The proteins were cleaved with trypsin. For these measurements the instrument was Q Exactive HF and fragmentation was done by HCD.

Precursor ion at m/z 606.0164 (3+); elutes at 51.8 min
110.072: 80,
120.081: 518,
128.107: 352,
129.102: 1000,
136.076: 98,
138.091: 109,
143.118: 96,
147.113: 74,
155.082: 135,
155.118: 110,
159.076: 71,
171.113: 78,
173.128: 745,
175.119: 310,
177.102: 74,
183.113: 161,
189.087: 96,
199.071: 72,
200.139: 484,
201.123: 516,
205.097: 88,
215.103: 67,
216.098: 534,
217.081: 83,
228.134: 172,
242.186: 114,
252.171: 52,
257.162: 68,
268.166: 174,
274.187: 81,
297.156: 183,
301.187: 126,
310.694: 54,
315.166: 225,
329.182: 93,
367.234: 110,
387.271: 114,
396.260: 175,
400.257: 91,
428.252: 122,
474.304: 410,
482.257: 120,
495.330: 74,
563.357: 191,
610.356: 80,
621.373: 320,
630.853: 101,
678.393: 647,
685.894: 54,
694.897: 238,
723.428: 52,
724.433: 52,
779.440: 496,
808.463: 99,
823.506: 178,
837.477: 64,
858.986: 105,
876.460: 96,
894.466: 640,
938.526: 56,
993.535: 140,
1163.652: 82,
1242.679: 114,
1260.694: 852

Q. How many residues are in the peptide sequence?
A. The peptide is 17 residues long.

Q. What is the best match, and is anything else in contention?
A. VTNIKPGLVDTGFSLVR
Est. probability: 0.99
Runners-up: none found

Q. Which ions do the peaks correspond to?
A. y12 = 1260.694 | a2 = 173.128 | y6 = 678.393 | y8 = 894.466 | TN internal = 216.098 | Imm-F = 120.081 | b2 = 201.123 | y7 = 779.440 | NI-CO internal = 200.139 | y4 = 474.304 | y5 = 621.373 | y1 = 175.119 | y13^2+ = 694.897 | b3 = 315.166 | b3-H2O = 297.156 | b8 = 823.506 | IKPG internal = 396.260 | PGL internal = 268.166 | NI internal = 228.134 | b2-H2O = 183.113 | y9 = 993.535 | PG internal = 155.082 | b4 = 428.252 | PGLVD internal = 482.257 | IK internal = 242.186 | y12-H2O = 1242.679 | y3 = 387.271 | PGLV internal = 367.234 | y16^2+ = 858.986 | y12^2+ = 630.853 | y15^2+ = 808.463 | GL-CO internal = 143.118 | y8-H2O = 876.460 | DT-CO internal = 189.087 | TNI internal = 329.182 | a4 = 400.257 | GF internal = 205.097 | DT internal = 217.081 | y11 = 1163.652 | y2 = 274.187 | GL internal = 171.113 | GF-CO internal = 177.102 | DT-H2O internal = 199.071 | TG internal = 159.076 | y2-NH3 = 257.162 | VD internal = 215.103 | y13-H2O^2+ = 685.894

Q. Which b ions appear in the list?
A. b2, b3, b4 and b8.